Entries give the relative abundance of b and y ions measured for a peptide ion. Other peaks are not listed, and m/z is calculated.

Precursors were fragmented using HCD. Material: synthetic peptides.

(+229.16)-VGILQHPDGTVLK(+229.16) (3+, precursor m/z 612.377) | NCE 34
BEGIN PEAKS
329.239 (Intensität 9) <b1>
376.276 (Intensität 47) <y1>
386.260 (Intensität 7) <b2>
439.276 (Intensität 42) <b6++>
479.792 (Intensität 58) <y7++>
487.803 (Intensität 3) <b7++>
489.360 (Intensität 64) <y2>
499.344 (Intensität 35) <b3>
545.316 (Intensität 23) <b8++>
548.322 (Intensität 15) <y8++>
573.827 (Intensität 7) <b9++>
588.428 (Intensität 29) <y3>
624.351 (Intensität 7) <b10++>
668.893 (Intensität 1) <y10++>
673.885 (Intensität 5) <b11++>
689.476 (Intensität 8) <y4>
730.427 (Intensität 3) <b12++>
740.487 (Intensität 100) <b5>
746.497 (Intensität 31) <y5>
753.946 (Intensität 2) <y12++>
861.524 (Intensität 18) <y6>
877.546 (Intensität 30) <b6>
958.577 (Intensität 55) <y7>
1095.636 (Intensität 1) <y8>
END PEAKS

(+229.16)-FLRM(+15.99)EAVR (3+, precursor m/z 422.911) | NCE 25
BEGIN PEAKS
175.119 (Intensität 100) <y1>
274.187 (Intensität 14) <y2>
311.155 (Intensität 8) <y5++>
323.716 (Intensität 59) <b3++>
345.224 (Intensität 56) <y3>
377.239 (Intensität 41) <b1>
397.233 (Intensität 15) <b4++>
445.747 (Intensität 3) <y7++>
461.755 (Intensität 27) <b5++>
474.267 (Intensität 43) <y4>
490.323 (Intensität 32) <b2>
497.273 (Intensität 32) <b6++>
546.807 (Intensität 60) <b7++>
621.302 (Intensität 14) <y5>
END PEAKS

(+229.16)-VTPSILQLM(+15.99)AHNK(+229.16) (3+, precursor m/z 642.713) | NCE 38
BEGIN PEAKS
314.192 (Intensität 49) <y3++>
329.239 (Intensität 23) <b1>
349.711 (Intensität 14) <y4++>
376.276 (Intensität 44) <y1>
423.229 (Intensität 6) <y5++>
430.286 (Intensität 34) <b2>
479.771 (Intensität 6) <y6++>
490.319 (Intensität 89) <y2>
600.342 (Intensität 2) <y8++>
614.371 (Intensität 52) <b4>
627.378 (Intensität 52) <y3>
698.415 (Intensität 37) <y4>
727.455 (Intensität 100) <b5>
748.926 (Intensität 3) <y11++>
799.450 (Intensität 2) <y12++>
840.539 (Intensität 42) <b6>
845.450 (Intensität 7) <y5>
958.534 (Intensität 4) <y6>
968.598 (Intensität 29) <b7>
1081.682 (Intensität 6) <b8>
1228.717 (Intensität 2) <b9>
1299.754 (Intensität 2) <b10>
END PEAKS

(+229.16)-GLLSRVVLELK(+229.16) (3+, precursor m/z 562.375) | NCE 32
BEGIN PEAKS
366.247 (Intensität 8) <y4++>
376.276 (Intensität 74) <y1>
378.750 (Intensität 84) <b5++>
400.276 (Intensität 13) <b2>
428.284 (Intensität 17) <b6++>
477.819 (Intensität 19) <b7++>
489.360 (Intensität 100) <y2>
513.360 (Intensität 27) <b3>
534.361 (Intensität 21) <b8++>
543.366 (Intensität 28) <y7++>
586.882 (Intensität 11) <y8++>
598.882 (Intensität 87) <b9++>
600.392 (Intensität 23) <b4>
618.402 (Intensität 79) <y3>
643.424 (Intensität 13) <y9++>
655.424 (Intensität 24) <b10++>
699.966 (Intensität 12) <y10++>
731.486 (Intensität 65) <y4>
756.493 (Intensität 19) <b5>
830.555 (Intensität 32) <y5>
929.623 (Intensität 30) <y6>
1196.756 (Intensität 12) <b9>
END PEAKS

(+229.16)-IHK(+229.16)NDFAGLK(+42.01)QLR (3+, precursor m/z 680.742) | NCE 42
BEGIN PEAKS
175.119 (Intensität 100) <y1>
288.203 (Intensität 17) <y2>
343.254 (Intensität 97) <b1>
416.262 (Intensität 12) <y3>
419.289 (Intensität 10) <b3++>
476.311 (Intensität 8) <b4++>
480.313 (Intensität 35) <b2>
533.824 (Intensität 98) <b5++>
586.367 (Intensität 16) <y4>
607.358 (Intensität 15) <b6++>
642.877 (Intensität 26) <b7++>
671.388 (Intensität 49) <b8++>
727.930 (Intensität 9) <b9++>
756.473 (Intensität 27) <y6>
780.957 (Intensität 10) <y11++>
827.510 (Intensität 22) <y7>
849.486 (Intensität 17) <y12++>
933.554 (Intensität 14) <b12++>
974.578 (Intensität 61) <y8>
1089.605 (Intensität 10) <y9>
END PEAKS

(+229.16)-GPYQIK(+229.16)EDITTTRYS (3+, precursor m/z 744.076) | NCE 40
BEGIN PEAKS
269.113 (Intensität 8) <y2>
287.192 (Intensität 38) <b1>
384.244 (Intensität 4) <b2>
425.214 (Intensität 4) <y3>
526.262 (Intensität 6) <y4>
547.308 (Intensität 18) <b3>
573.358 (Intensität 24) <b6++>
627.310 (Intensität 4) <y5>
637.879 (Intensität 8) <b7++>
675.366 (Intensität 33) <b4>
695.393 (Intensität 100) <b8++>
721.888 (Intensität 8) <y10++>
728.357 (Intensität 12) <y6>
751.935 (Intensität 18) <b9++>
778.430 (Intensität 5) <y11++>
788.450 (Intensität 20) <b5>
802.458 (Intensität 11) <b10++>
841.441 (Intensität 50) <y7>
842.459 (Intensität 18) <y12++>
852.982 (Intensität 5) <b11++>
903.506 (Intensität 17) <b12++>
956.468 (Intensität 13) <y8>
972.517 (Intensität 8) <y14++>
1085.511 (Intensität 8) <y9>
1442.769 (Intensität 4) <y10>
END PEAKS

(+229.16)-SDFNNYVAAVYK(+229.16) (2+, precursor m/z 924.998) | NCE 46
BEGIN PEAKS
317.202 (Intensität 19) <b1>
376.276 (Intensität 29) <y1>
432.229 (Intensität 100) <b2>
539.339 (Intensität 25) <y2>
579.298 (Intensität 18) <b3>
638.407 (Intensität 7) <y3>
693.341 (Intensität 37) <b4>
709.445 (Intensität 5) <y4>
780.482 (Intensität 4) <y5>
807.383 (Intensität 58) <b5>
879.550 (Intensität 2) <y6>
970.447 (Intensität 23) <b6>
1069.515 (Intensität 10) <b7>
1140.552 (Intensität 6) <b8>
1211.589 (Intensität 2) <b9>
END PEAKS

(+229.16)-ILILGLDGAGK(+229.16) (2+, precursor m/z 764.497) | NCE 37
BEGIN PEAKS
343.254 (Intensität 54) <b1>
376.276 (Intensität 13) <y1>
433.297 (Intensität 14) <y2>
456.338 (Intensität 77) <b2>
504.334 (Intensität 9) <y3>
561.356 (Intensität 100) <y4>
569.422 (Intensität 64) <b3>
676.383 (Intensität 53) <y5>
682.506 (Intensität 31) <b4>
739.528 (Intensität 28) <b5>
789.467 (Intensität 11) <y6>
846.488 (Intensität 41) <y7>
852.612 (Intensität 14) <b6>
959.572 (Intensität 34) <y8>
967.639 (Intensität 25) <b7>
1024.660 (Intensität 2) <b8>
1072.656 (Intensität 14) <y9>
1095.698 (Intensität 2) <b9>
1152.719 (Intensität 2) <b10>
1185.740 (Intensität 15) <y10>
END PEAKS

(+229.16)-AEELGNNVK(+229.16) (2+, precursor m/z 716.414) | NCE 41
BEGIN PEAKS
301.207 (Intensität 36) <b1>
376.276 (Intensität 71) <y1>
430.250 (Intensität 52) <b2>
475.344 (Intensität 19) <y2>
559.292 (Intensität 100) <b3>
589.387 (Intensität 18) <y3>
672.377 (Intensität 48) <b4>
703.430 (Intensität 19) <y4>
729.398 (Intensität 24) <b5>
760.451 (Intensität 47) <y5>
843.441 (Intensität 45) <b6>
873.536 (Intensität 22) <y6>
957.484 (Intensität 63) <b7>
1002.578 (Intensität 12) <y7>
1056.552 (Intensität 16) <b8>
1131.621 (Intensität 21) <y8>
END PEAKS

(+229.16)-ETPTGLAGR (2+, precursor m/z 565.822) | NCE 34
BEGIN PEAKS
175.119 (Intensität 92) <y1>
232.140 (Intensität 13) <y2>
303.178 (Intensität 10) <y3>
359.213 (Intensität 80) <b1>
460.260 (Intensität 67) <b2>
473.283 (Intensität 14) <y5>
574.331 (Intensität 9) <y6>
658.361 (Intensität 14) <b4>
671.383 (Intensität 87) <y7>
715.382 (Intensität 100) <b5>
772.431 (Intensität 65) <y8>
828.466 (Intensität 44) <b6>
899.504 (Intensität 17) <b7>
END PEAKS

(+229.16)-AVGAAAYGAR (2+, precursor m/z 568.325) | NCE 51
BEGIN PEAKS
175.119 (Intensität 85) <y1>
246.156 (Intensität 7) <y2>
301.207 (Intensität 71) <b1>
303.178 (Intensität 10) <y3>
400.276 (Intensität 23) <b2>
457.297 (Intensität 56) <b3>
466.241 (Intensität 9) <y4>
528.334 (Intensität 100) <b4>
537.278 (Intensität 6) <y5>
599.371 (Intensität 79) <b5>
608.315 (Intensität 4) <y6>
670.409 (Intensität 27) <b6>
679.352 (Intensität 3) <y7>
736.374 (Intensität 8) <y8>
833.472 (Intensität 2) <b7>
835.442 (Intensität 4) <y9>
END PEAKS